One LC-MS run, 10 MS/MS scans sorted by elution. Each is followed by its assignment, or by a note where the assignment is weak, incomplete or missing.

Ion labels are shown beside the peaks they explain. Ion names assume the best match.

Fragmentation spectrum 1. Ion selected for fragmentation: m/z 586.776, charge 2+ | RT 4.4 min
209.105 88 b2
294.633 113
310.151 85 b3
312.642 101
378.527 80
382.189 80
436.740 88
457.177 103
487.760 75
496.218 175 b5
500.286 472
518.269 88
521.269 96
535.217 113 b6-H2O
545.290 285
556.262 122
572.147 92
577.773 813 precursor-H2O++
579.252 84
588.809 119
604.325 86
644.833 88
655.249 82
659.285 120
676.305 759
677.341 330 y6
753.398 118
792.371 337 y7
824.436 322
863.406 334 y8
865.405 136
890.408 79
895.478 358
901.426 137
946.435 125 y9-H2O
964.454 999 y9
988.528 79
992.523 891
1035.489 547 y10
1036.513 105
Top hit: HATAN[Deamidated]GC[Carbamidomethyl]SVVR (99%)
Matched intensity: 42% | Bonds covered: 5 of 10 | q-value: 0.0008 | Precursor neutral mass: 1171.537 Da

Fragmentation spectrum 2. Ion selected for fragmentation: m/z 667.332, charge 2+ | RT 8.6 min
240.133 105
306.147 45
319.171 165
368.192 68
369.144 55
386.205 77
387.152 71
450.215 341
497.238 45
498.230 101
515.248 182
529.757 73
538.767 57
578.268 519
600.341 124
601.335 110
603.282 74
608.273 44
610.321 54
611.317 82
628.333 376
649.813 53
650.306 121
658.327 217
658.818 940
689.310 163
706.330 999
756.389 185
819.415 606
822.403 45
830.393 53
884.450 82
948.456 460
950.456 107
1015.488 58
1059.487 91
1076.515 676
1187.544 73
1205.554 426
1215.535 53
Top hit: unknown
Precursor neutral mass: 1332.649 Da

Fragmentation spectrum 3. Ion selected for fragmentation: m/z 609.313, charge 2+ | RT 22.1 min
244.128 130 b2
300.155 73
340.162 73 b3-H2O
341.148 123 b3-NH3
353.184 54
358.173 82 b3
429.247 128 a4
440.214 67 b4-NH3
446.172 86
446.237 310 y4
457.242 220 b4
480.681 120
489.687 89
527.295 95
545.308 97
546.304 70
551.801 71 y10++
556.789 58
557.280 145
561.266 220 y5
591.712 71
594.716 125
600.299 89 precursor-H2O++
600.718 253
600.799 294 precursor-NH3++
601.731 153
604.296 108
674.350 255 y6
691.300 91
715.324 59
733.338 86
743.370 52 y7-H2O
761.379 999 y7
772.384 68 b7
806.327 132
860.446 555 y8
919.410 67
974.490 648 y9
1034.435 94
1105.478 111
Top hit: DKNVSIDVGS[Formyl]R (85%)
Matched intensity: 66% | Bonds covered: 7 of 10 | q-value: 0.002 | Precursor neutral mass: 1216.611 Da

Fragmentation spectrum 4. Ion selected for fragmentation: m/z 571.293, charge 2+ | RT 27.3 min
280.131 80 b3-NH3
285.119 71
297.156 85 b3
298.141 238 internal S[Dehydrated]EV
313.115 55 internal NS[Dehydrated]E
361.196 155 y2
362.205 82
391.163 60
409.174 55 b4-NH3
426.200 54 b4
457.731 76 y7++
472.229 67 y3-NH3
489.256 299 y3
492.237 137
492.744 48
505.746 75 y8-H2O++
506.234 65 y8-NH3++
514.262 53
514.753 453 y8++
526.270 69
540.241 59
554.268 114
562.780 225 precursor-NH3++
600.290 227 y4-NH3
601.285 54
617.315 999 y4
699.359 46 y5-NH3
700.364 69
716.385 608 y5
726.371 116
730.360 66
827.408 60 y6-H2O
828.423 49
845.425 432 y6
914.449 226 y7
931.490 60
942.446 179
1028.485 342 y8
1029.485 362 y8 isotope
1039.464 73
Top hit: LNS[Dehydrated]EVQQWR (85%)
Matched intensity: 80% | Bonds covered: 7 of 8 | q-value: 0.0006 | Precursor neutral mass: 1140.571 Da

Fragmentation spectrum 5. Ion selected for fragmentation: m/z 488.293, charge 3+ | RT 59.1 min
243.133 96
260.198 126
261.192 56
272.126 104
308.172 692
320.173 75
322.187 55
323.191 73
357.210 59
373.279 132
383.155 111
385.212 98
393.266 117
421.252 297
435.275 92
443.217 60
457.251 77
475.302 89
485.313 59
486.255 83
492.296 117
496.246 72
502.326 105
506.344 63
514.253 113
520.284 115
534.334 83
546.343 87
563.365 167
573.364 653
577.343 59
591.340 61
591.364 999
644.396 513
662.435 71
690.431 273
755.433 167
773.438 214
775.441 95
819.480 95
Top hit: none found
Precursor neutral mass: 1461.857 Da

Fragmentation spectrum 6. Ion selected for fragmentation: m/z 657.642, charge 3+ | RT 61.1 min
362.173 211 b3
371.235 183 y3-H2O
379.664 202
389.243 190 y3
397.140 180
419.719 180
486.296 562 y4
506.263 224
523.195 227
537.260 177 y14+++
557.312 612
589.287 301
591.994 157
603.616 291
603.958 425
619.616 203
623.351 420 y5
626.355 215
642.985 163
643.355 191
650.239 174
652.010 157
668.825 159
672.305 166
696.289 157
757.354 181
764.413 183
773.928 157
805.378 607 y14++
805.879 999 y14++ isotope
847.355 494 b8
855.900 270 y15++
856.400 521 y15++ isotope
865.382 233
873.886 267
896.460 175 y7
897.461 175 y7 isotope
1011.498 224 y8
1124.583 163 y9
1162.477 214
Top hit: YPTPDDSALDAW[Oxidation]HPLEK (70%)
Precursor neutral mass: 1969.904 Da

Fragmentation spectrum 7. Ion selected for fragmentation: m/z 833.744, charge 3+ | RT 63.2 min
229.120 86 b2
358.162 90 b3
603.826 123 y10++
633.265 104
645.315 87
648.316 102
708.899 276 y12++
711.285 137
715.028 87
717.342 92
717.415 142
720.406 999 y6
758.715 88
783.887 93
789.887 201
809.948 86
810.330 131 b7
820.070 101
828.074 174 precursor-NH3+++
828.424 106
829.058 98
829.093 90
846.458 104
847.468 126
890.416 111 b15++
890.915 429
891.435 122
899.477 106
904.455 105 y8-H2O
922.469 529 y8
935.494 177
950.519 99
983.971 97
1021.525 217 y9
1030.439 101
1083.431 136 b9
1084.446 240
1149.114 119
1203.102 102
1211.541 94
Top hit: DLEEDHAC[Carbamidomethyl]IPIK[Carbamidomethyl]VSDPVVSYR (40%)
Precursor neutral mass: 2498.210 Da

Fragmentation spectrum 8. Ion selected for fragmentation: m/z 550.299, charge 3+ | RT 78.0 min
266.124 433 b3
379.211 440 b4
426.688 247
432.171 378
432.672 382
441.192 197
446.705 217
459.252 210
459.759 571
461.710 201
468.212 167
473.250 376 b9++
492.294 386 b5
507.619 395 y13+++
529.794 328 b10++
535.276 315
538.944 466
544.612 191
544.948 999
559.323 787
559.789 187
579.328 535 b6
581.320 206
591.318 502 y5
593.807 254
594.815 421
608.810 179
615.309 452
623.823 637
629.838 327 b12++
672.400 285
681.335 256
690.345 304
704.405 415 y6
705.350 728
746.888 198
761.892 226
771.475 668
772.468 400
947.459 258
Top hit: GAHILSPT[Dehydrated]WIEAMIK (85%)
Matched intensity: 27% | Bonds covered: 8 of 14 | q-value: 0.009 | Precursor neutral mass: 1647.875 Da

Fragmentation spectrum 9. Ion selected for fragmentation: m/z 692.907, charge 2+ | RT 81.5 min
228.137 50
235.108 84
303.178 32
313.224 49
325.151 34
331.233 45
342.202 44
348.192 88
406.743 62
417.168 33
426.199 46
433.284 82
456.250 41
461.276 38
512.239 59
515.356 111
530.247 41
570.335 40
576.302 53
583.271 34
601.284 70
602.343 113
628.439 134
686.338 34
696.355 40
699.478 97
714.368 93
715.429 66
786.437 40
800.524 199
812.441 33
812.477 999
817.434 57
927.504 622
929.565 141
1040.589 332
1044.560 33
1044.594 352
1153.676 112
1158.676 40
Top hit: no peptide assigned
Precursor neutral mass: 1383.799 Da

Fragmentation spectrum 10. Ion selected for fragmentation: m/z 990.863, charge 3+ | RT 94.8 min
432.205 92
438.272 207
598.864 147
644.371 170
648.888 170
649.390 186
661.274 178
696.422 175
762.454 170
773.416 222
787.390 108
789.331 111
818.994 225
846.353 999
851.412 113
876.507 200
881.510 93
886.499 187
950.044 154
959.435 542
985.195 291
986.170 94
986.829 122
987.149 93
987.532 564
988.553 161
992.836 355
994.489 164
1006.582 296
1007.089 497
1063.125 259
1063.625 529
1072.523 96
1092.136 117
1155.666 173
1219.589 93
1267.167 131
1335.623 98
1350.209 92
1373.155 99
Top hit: no reliable match
Precursor neutral mass: 2969.567 Da

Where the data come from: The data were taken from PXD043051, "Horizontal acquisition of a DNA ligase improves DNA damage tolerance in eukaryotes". Taxonomy: Adineta vaga. Recorded for this sample: material: whole animal soluble protein extract. The peptides come from proteins digested with trypsin. Measured on timsTOF Pro.